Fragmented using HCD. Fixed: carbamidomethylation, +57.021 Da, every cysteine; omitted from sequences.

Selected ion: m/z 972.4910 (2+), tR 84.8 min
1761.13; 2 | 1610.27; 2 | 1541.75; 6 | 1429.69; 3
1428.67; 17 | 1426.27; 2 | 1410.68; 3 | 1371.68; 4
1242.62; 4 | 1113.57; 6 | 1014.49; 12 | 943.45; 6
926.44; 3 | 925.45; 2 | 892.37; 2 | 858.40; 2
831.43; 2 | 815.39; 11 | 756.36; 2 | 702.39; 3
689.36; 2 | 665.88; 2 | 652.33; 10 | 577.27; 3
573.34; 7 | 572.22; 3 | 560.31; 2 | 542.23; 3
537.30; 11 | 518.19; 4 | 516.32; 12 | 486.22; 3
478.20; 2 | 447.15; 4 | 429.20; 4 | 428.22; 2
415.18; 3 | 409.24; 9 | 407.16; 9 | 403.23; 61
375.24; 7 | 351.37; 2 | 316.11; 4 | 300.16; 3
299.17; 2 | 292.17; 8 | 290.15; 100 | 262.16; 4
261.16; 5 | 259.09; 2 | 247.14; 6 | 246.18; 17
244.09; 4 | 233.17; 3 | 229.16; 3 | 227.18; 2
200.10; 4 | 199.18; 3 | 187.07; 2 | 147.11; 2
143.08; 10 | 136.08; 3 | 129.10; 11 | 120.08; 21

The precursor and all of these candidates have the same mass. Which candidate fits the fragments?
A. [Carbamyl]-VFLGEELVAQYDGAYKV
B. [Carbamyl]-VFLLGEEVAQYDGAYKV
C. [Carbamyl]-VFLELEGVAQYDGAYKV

Answer: B, [Carbamyl]-VFLLGEEVAQYDGAYKV.

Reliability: near certain
Ions assigned:
* 290.15 = b2
* 403.23 = b3
* 120.08 = immonium F
* 246.18 = y2
* 1428.67 = y13
* 516.32 = b4
* 1014.49 = y9
* 537.30 = y5
* 815.39 = y7
* 143.08 = b1
* 652.33 = y6
* 409.24 = y3
* 407.16 = internal QYD
* 292.17 = internal YK
* 375.24 = a3
* 573.34 = b5
* 943.45 = y8
* 1113.57 = y10
* 1541.75 = y14
* 261.16 = internal FL
* 262.16 = a2
* 244.09 = internal DGA
* 316.11 = internal GEE
* 200.10 = internal AQ
* 429.20 = internal LGEE
* 300.16 = internal LGE
* 136.08 = immonium Y
* 233.17 = internal FL-CO
* 229.16 = y2-NH3
* 199.18 = internal LL-CO
* 415.18 = internal GEEV
* 702.39 = b6
* 299.17 = internal VAQ
* 428.22 = internal EVAQ
* 478.20 = internal AQYD
* 259.09 = internal EE
* 187.07 = internal GE
* 227.18 = internal LL